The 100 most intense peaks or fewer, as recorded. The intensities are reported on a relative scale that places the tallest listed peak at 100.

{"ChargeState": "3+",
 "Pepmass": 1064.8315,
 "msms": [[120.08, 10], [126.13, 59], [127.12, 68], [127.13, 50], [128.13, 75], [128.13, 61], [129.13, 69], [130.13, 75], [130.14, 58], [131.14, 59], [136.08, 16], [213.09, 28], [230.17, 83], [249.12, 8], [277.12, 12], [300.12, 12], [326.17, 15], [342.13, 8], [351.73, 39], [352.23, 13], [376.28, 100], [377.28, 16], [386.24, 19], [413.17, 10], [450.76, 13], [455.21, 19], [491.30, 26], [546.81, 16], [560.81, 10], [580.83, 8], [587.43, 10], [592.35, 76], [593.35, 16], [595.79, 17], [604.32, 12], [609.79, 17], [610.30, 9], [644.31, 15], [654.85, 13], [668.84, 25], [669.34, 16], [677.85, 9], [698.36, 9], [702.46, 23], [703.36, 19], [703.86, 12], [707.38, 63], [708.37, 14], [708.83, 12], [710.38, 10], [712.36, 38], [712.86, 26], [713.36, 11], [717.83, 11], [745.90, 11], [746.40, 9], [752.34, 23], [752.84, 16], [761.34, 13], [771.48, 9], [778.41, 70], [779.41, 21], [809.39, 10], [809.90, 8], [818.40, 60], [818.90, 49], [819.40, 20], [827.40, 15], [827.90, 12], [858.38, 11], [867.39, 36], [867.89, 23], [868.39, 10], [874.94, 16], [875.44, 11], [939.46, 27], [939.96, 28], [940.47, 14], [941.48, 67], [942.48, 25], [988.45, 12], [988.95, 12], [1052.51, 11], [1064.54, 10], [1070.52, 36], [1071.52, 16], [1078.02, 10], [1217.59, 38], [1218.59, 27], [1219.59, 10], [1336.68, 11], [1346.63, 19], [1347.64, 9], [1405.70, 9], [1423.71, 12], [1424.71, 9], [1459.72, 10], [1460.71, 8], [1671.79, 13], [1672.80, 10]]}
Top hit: (tmt)-K(tmt)DS(ph)EGYSESPDLEFEYADTDK(tmt)
Reliability: secure
Mods: a TMT 6/10/11-plex tag on the N-terminus, a TMT 6/10/11-plex tag on K1, phosphorylation on S3 and a TMT 6/10/11-plex tag on K21; Mass error: +1.5 ppm; Share of listed intensity explained: 91%; Bonds covered: 15 of 20; Stretches of unproven order: S3-Y6, S7-E8, P10-D11
Ion assignments:
mz,ion
376.28,y1
491.30,y2
592.35,y3
707.38,y4
778.41,y5
941.48,y6
1070.52,y7
1217.59,y8
1346.63,y9
1459.72,y10
1671.79,y12
587.43,b1
702.46,b2
351.73,b2++
609.79,b6++
717.83,b8++
761.34,b9++
867.39,b11++
988.45,b13++
1052.51,y7-H2O
827.40,y12-H2O++
771.48,b3-H3PO4
386.24,b3-H3PO4++
450.76,b4-H3PO4++
560.81,b6-H3PO4++
604.32,b7-H3PO4++
644.31,b7-H2O++
1336.68,b8-H3PO4
668.84,b8-H3PO4++
708.83,b8-H2O++
1423.71,b9-H3PO4
712.36,b9-H3PO4++
752.34,b9-H2O++
818.40,b11-H3PO4++
858.38,b11-H2O++
874.94,b12-H3PO4++
939.46,b13-H3PO4++
213.09,PD internal
249.12,EF-CO internal
277.12,EF internal
300.12,SPD internal
326.17,PDL internal
455.21,PDLE internal
120.08,imm(F)
136.08,imm(Y)
230.17,cleaved tag
126.13,reporter ion
127.12,reporter ion
127.13,reporter ion
128.13,reporter ion
128.13,reporter ion
129.13,reporter ion
130.13,reporter ion
130.14,reporter ion
131.14,reporter ion
352.23,b2++ 13C
377.28,y1 13C
593.35,y3 13C
610.30,b6++ 13C
669.34,b8-H3PO4++ 13C
712.86,b9-H3PO4++ 13C
713.36,b9-H3PO4++ 13C2
752.84,b9-H2O++ 13C
779.41,y5 13C
818.90,b11-H3PO4++ 13C
819.40,b11-H3PO4++ 13C2
827.90,y12-H2O++ 13C
867.89,b11++ 13C
868.39,b11++ 13C2
875.44,b12-H3PO4++ 13C
939.96,b13-H3PO4++ 13C
940.47,b13-H3PO4++ 13C2
942.48,y6 13C
988.95,b13++ 13C
1071.52,y7 13C
1218.59,y8 13C
1219.59,y8 13C2
1347.64,y9 13C
1424.71,b9-H3PO4 13C
1460.71,y10 13C
1672.80,y12 13C

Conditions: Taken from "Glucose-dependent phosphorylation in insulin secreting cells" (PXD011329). Sample organism: Rattus norvegicus. Conditions of this sample: strain: INS-1E; material: cell lysate; medium: Krebs-Ringer bicarbonate HEPES buffer; extract: TiO2 phosphopeptide-enriched; multiplexed conditions: high glucose 16.7 mM and low glucose 2.5 mM at 5, 30 and 60 min. Proteins were proteolysed with trypsin. Recorded on LTQ Orbitrap Elite.